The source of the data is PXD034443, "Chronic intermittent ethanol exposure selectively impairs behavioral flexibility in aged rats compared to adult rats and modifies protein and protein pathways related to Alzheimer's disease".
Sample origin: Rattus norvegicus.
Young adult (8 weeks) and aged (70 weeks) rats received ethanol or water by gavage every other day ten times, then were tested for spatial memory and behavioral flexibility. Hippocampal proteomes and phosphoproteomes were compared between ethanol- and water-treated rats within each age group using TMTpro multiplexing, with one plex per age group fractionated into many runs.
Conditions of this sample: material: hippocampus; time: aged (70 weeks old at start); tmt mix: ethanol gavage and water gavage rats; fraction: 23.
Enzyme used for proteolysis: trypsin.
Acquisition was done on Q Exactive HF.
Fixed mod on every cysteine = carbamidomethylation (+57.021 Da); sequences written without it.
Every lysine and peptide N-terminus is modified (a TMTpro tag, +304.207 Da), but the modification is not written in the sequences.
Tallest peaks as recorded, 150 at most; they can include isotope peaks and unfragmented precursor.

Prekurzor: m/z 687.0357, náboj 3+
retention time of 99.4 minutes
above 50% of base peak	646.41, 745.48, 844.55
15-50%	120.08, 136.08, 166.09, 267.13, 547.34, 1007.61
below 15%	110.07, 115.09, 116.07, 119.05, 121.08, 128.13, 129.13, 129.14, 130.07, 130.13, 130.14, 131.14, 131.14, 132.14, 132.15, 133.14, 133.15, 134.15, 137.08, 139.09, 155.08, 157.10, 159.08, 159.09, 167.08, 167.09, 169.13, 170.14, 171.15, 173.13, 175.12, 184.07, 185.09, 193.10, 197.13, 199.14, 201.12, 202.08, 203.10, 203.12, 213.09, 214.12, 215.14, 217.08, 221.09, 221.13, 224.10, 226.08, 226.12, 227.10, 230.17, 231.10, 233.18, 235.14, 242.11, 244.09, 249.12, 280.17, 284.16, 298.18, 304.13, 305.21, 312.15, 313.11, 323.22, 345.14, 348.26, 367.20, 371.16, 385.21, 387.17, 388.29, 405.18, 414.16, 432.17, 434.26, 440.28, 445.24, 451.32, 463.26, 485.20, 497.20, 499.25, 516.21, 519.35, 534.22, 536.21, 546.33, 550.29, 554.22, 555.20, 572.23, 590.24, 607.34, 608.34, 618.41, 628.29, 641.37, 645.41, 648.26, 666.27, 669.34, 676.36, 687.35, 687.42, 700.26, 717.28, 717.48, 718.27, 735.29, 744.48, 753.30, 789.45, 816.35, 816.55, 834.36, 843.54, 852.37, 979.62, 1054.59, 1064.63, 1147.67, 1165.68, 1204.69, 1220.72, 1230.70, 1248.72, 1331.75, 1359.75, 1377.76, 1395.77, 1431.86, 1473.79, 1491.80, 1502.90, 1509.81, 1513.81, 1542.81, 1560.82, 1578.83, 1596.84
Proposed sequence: ELVVVYGTTENSPVTF [secure]
PTMs: only the fixed ones | Formula: C88[13C]7H148N18[15N]2O30 | Calculated mass: 2058.0846 Da | Error: +0.3 ppm | Backbone bonds with an ion: 13 of 15 | Neutral mass: 2058.085 Da | Termini: one end was not made by the enzyme | Stretches of unproven order: T9-E10, P13-V14
Ion assignments:
166.09  y1
267.13  y2
463.26  y4
550.29  y5
434.26  b1
547.34  b2
646.41  b3
745.48  b4
844.55  b5
1007.61  b6
1064.63  b7
1165.68  b8
1395.77  b10
1509.81  b11
1596.84  b12
249.12  y2-H2O
445.24  y4-H2O
1147.67  b8-H2O
1248.72  b9-H2O
1377.76  b10-H2O
1491.80  b11-H2O
1578.83  b12-H2O
519.35  a2
618.41  a3
717.48  a4
816.55  a5
979.62  a6
157.10  internal-SP-CO
159.08  internal-GT
167.08  internal-SP-H2O
169.13  internal-PV-CO
171.15  internal-VV-CO
173.13  internal-VT-CO
184.07  internal-NS-H2O
185.09  internal-SP
193.10  internal-YG-CO
197.13  internal-PV
199.14  internal-VV
201.12  internal-VT
202.08  internal-NS
203.10  internal-TT
213.09  internal-TE-H2O
221.09  internal-YG
226.08  internal-EN-H2O
231.10  internal-TE
244.09  internal-EN
280.17  internal-PVT-H2O
284.16  internal-SPV
298.18  internal-PVT
345.14  internal-TEN
385.21  internal-SPVT
432.17  internal-TENS
120.08  imm(F)
136.08  imm(Y)
305.21  cleaved tag
128.13  reporter ion
129.13  reporter ion
129.14  reporter ion
130.13  reporter ion
130.14  reporter ion
131.14  reporter ion
131.14  reporter ion
132.14  reporter ion
132.15  reporter ion
133.14  reporter ion
133.15  reporter ion
134.15  reporter ion
121.08  imm(F) M+1
137.08  imm(Y) M+1
167.09  y1 M+1
170.14  internal-PV-CO M+1